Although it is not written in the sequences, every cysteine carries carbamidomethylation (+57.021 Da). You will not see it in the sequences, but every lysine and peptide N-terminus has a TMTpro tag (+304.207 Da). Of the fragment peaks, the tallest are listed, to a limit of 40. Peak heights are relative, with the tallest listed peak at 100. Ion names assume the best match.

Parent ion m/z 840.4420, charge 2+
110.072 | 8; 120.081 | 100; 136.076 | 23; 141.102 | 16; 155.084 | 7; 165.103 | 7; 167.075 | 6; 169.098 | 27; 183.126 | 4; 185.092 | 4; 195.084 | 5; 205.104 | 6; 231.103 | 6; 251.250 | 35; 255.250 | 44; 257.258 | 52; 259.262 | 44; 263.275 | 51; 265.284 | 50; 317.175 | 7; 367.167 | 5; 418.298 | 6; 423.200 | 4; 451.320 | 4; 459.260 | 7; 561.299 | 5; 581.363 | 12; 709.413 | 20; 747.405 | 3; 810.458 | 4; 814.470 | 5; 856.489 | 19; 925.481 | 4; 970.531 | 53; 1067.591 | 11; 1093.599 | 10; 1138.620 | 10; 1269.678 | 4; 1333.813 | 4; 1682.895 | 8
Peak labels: 120.08 is immonium F, 136.08 is immonium Y, 418.30 is b(1), 423.20 is internal FFQ, 581.36 is b(2), 709.41 is b(3), 856.49 is b(4), 970.53 is b(5), 1067.59 is b(6), 1138.62 is b(7)
Assignment: LYQFNPAFFQT (99%)
Calculated monoisotopic mass: 1678.8680 Da | Precursor error: +0.9 ppm | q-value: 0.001 | Measured neutral mass: 1678.869 Da | Specificity: one end was not made by the enzyme | Order not shown by the fragments: F8-T11

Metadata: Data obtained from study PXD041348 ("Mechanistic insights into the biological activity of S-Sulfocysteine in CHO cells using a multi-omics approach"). The biological material was derived from Cricetulus griseus. Experimental condition: run type: fraction series; strain: CHO-K1 GS; material: cells; extract: tryptic peptides, high pH reversed-phase fraction; fraction: fraction 4. Digestion was done with trypsin. Instrument of acquisition: timsTOF Pro.